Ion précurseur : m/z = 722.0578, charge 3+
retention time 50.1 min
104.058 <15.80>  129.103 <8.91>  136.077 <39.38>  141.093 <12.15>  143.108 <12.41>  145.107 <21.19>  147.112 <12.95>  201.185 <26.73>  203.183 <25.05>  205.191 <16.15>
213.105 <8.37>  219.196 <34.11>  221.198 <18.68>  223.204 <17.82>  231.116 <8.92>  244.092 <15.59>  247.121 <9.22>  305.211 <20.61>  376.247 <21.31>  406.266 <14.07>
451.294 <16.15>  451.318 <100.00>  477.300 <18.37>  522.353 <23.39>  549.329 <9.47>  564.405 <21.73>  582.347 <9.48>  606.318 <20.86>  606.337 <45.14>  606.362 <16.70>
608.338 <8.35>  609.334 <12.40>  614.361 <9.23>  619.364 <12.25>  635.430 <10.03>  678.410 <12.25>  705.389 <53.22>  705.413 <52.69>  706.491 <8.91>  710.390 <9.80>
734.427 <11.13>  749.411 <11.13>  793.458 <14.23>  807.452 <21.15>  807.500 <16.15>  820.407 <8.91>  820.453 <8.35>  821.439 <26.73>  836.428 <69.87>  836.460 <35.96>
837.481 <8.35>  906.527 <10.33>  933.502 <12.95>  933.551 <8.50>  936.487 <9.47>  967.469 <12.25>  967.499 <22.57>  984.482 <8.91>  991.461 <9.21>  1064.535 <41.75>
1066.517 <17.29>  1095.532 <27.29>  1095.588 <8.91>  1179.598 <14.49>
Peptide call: (itraq8)-ATEVMMQYVENLK(itraq8)
Estimated probability: 99%
Alternative assignments: -
Modifications: an iTRAQ 8-plex tag on the N-terminus and an iTRAQ 8-plex tag on K13; Formula: C81[13C]14H158N22[15N]2O28S2; Calculated monoisotopic mass: 2163.1529 Da; Bond coverage: 10 of 12; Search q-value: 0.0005; Protein: Protein MRVI1 (IRAG1, A0ABI7YKE7); Position in protein: 632-644; Measured neutral mass: 2163.152 Da
Peak labels: 136.077: imm Y | 305.211: intact tag | 376.247: b1 | 451.318: y1 | 477.300: b2 | 564.405: y2 | 606.337: b3 | 705.413: b4 | 807.500: y4 | 836.460: b5 | 967.499: b6 | 1095.532: b7

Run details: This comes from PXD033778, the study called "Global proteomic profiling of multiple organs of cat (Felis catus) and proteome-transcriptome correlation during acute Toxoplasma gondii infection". The biological material was derived from Felis catus. Sample conditions: time: 7 days post-infection. Proteolysis: trypsin. These spectra were measured on TripleTOF 5600.